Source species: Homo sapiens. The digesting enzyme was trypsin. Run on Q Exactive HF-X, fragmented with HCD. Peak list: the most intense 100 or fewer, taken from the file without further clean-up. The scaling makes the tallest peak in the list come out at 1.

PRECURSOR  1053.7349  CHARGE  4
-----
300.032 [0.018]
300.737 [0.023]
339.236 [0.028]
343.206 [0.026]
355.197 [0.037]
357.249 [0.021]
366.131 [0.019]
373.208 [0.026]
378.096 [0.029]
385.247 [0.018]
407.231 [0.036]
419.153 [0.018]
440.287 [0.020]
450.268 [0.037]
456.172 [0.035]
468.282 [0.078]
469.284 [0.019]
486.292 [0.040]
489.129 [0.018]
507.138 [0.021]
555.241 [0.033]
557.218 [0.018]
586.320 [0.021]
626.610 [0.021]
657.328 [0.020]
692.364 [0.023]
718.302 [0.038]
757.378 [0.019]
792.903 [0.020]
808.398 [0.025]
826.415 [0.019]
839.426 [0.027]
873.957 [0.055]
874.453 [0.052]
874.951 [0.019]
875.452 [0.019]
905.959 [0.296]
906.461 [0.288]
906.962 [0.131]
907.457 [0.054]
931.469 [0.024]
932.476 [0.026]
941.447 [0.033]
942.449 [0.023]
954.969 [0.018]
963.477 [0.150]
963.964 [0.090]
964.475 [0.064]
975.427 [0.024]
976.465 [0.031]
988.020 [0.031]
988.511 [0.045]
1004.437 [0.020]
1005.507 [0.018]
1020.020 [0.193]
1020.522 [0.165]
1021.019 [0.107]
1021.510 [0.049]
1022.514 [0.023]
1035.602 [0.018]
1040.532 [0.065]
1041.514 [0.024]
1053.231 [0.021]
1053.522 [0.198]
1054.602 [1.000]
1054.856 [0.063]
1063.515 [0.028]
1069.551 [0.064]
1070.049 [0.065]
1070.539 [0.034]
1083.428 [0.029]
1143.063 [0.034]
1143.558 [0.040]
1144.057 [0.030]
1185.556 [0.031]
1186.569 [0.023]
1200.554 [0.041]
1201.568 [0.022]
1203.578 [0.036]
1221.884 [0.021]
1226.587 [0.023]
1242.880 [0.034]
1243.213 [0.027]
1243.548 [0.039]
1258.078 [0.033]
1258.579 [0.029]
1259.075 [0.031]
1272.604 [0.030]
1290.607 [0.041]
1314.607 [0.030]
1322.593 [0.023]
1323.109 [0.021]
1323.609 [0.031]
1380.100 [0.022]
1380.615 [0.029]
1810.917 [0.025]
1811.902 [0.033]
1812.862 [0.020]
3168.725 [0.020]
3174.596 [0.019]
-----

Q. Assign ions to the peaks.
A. y3 +M(+15.99)LK = 407.231; y6 +GID = 692.364; y7 +F = 839.426; y9 +SH = 1063.515; y11^2 +HL = 657.328; y13^2 +AE = 757.378; y16 +PSL = 1810.917; y16^2 = 905.959; y17^2 +D = 963.477; y18^2 +L = 1020.020; y19^2 +V = 1069.551; y20^2 +M(+15.99) = 1143.063; y21^2 +D = 1200.554; y22^2 +D = 1258.078; y23^2 +E = 1322.593; y24^2 +D = 1380.100; y33^3 = 1242.880; b4 = 385.247; b5 +T = 486.292; b9 = 826.415; b10 +D = 941.447; b11 +V = 1040.532; b12 +Y = 1203.578; b13 +S = 1290.607; y16-CH4SO^2 = 873.957; y17-CH4SO^2 = 931.469; y17-NH3^2 = 954.969; y18-CH4SO^2 = 988.020; b5-H2O = 468.282; b12-H2O = 1185.556; b13-H2O = 1272.604; a4 = 357.249; int SYD = 366.131; int GTIT = 373.208; int DDM(+15.99) = 378.096; int PDGAD = 456.172; int EDDM(+15.99) = 507.138; int PDGADV = 555.241; b5-H2O isotope = 469.284; y16-CH4SO^2 isotope = 874.453; y16-CH4SO^2 2nd isotope = 874.951; y16-CH4SO^2 3rd isotope = 875.452; y16^2 isotope = 906.461; y16^2 2nd isotope = 906.962; y16^2 3rd isotope = 907.457; b10 isotope = 942.449; y18^2 isotope = 1020.522; y18^2 2nd isotope = 1021.019; y19^2 isotope = 1070.049; y20^2 isotope = 1143.558; y20^2 2nd isotope = 1144.057; b12-H2O isotope = 1186.569; y33^3 isotope = 1243.213; y33^3 2nd isotope = 1243.548; y22^2 isotope = 1258.579; y22^2 2nd isotope = 1259.075

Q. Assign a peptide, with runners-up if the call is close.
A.
* LGTITPDGADVYSYDEDDM(+15.99)VLDPSLAEHLSHFGIDM(+15.99)LK 0.99

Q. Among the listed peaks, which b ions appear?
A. b4, b5, b9, b10, b11, b12 and b13.